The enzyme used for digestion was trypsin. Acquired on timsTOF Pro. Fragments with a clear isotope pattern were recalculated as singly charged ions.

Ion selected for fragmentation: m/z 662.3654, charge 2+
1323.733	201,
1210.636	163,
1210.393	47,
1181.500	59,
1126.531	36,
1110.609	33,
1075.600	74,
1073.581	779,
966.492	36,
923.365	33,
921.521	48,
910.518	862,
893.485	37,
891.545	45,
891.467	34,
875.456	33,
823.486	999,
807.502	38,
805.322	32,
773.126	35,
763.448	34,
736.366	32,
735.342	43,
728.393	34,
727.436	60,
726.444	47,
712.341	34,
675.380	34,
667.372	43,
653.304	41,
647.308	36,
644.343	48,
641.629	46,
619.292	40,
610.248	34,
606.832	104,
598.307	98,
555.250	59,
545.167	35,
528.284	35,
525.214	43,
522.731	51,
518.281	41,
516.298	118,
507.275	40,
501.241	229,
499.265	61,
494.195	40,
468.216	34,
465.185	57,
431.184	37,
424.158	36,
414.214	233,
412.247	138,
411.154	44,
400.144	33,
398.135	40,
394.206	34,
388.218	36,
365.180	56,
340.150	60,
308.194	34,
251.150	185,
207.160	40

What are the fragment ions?
m/z 516.298: y4
m/z 823.486: y7
m/z 412.247: y7^2+
m/z 910.518: y8
m/z 1073.581: y9
m/z 1210.636: y10
m/z 251.150: b2
m/z 414.214: b3
m/z 501.241: b4
m/z 499.265: y4-NH3
m/z 893.485: y8-NH3
m/z 528.284: y9-H2O^2+
m/z 1323.733: parent

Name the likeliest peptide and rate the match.
IHYSPPLPMLR
Confidence in the match: 99%
Alternative assignments: none found